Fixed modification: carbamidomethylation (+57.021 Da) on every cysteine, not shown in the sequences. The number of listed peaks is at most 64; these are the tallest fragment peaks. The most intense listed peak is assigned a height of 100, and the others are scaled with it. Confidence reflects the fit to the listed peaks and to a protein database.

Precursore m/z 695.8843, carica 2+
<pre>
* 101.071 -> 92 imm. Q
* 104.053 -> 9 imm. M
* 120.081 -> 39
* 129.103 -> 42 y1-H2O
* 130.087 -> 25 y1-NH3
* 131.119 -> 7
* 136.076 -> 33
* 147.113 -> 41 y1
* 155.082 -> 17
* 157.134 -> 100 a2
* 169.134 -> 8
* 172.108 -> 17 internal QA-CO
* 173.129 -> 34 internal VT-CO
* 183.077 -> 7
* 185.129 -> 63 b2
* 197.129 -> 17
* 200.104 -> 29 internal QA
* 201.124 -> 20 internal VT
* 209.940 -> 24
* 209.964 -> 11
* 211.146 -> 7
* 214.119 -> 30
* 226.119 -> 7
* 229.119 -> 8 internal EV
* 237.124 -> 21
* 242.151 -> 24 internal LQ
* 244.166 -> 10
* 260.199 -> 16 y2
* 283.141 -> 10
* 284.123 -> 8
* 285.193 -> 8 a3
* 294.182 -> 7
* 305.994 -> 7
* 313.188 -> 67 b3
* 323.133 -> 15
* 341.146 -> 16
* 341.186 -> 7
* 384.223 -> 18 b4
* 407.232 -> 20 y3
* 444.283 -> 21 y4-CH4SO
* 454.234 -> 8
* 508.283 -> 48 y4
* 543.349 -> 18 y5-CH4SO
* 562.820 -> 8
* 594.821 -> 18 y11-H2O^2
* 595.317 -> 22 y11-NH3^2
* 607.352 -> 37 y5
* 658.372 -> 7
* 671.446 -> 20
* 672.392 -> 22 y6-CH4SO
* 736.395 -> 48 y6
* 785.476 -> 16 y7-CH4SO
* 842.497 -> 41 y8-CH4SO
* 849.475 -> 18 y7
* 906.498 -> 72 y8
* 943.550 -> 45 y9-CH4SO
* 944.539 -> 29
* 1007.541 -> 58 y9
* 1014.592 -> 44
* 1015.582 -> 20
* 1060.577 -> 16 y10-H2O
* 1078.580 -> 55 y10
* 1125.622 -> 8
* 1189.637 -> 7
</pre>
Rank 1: ALQATGLEVTM(ox)IK
Match confidence: firm, 99%
Modified residues: oxidation on M11
Chemical formula: C60H107N15O20S
Calculated mass: 1389.7538 Da
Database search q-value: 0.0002
Protein match: Small ribosomal subunit protein uS11 (rpsK, Q18CI7)
Residues: 102-114
Protein's organism: Clostridioides difficile
Order taken from the database: A1-L2

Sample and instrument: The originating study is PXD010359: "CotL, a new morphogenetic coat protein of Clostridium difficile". The specimen is from Clostridioides difficile 630. Conditions of this sample: strain: 630; material: spores; extract: total spore proteins, urea 8 M. The peptides result from digestion with trypsin. Fragmentation by HCD; spectra measured on Q Exactive HF.